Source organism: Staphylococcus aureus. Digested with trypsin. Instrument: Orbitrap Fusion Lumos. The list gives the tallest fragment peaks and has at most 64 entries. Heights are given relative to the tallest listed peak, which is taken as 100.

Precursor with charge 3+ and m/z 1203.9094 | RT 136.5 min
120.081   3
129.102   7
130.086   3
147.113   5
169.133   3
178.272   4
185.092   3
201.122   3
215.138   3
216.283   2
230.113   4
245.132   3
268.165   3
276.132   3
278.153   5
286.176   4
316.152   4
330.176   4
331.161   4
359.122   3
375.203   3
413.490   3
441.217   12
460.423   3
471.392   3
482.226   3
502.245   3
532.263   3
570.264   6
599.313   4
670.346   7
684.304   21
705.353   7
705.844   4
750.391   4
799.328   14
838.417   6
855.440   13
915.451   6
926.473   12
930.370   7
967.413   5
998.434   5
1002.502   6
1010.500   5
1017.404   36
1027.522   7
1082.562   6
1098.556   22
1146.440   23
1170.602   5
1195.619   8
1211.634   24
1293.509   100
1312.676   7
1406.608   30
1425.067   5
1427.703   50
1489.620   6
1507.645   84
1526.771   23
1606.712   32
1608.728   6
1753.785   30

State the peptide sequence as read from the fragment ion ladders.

With a charge of 3+, the precursor at m/z 1203.9094 amounts to 3608.706 Da as a neutral molecule.

Beginning at water plus a proton (19.018), read the y ions from the C-terminus:
y1 147.113: +128.095 = K
y2 278.153: +131.040 = M
y3 441.217: +163.064 = Y
y4 570.264: +129.047 = E
y5 684.304: +114.040 = N
y6 799.328: +115.024 = D
y7 930.370: +131.042 = M
y8 1017.404: +87.034 = S
y9 1146.440: +129.036 = E
y10 1293.509: +147.069 = F
y11 1406.608: +113.099 = L/I
y12 1507.645: +101.037 = T
y13 1606.712: +99.067 = V
y14 1753.785: +147.073 = F
The last y ion falls 1855.93 short of MH+, which corresponds to a gap, left open

b series, N-terminal end first, starting from the mass of a proton (1.007):
b? 599.313: +598.306 = a gap, left open
b? 670.346: +71.033 = A
b? 855.440: +185.094 = a mass that would fit A + N, or G + Q
b? 926.473: +71.033 = A
b? 1027.522: +101.049 = T
b? 1098.556: +71.034 = A
b? 1211.634: +113.078 = L/I
b? 1312.676: +101.042 = T
b? 1427.703: +115.027 = D
b? 1526.771: +99.068 = V

Between the cleavages of b 1526.771 and y 1753.785, by the precursor mass: 330.16 = a gap, left open

Sequence with mass gaps: <gap 598.306>A<gap 185.094>ATALTDV<gap 330.16>FVTLFESMDNEYMK. L stands for leucine or isoleucine, which have the same mass.

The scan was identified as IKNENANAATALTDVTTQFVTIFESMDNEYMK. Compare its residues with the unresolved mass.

598.306 Da is IKNEN, whose residues add up to 598.307.
185.094 Da is NA, whose residues add up to 185.080.
330.16 Da is TTQ, whose residues add up to 330.154.
The peptide's calculated mass is 3608.701 Da.

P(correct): 99%
Peaks accounted for:
120.081 immonium F
129.102 y_1-H2O
130.086 y_1-NH3
147.113 y_1
201.122 int VT
215.138 int LT
230.113 int TQ
268.165 int TAL-H2O
276.132 int QF
278.153 y_2
286.176 int TAL
316.152 int TDV
331.161 int TTQ
359.122 int DNE
375.203 int QFV
441.217 y_3
570.264 y_4
599.313 b_5
670.346 b_6
684.304 y_5
705.353 b_14-H2O 2+
705.844 b_14-NH3 2+
799.328 y_6
838.417 b_8-NH3
855.440 b_8
926.473 b_9
930.370 y_7
1002.502 b_19 2+
1010.500 b_10-NH3
1017.404 y_8
1027.522 b_10
1098.556 b_11
1146.440 y_9
1211.634 b_12
1293.509 y_10
1312.676 b_13
1406.608 y_11
1427.703 b_14
1489.620 y_12-H2O
1507.645 y_12
1526.771 b_15
1606.712 y_13
1753.785 y_14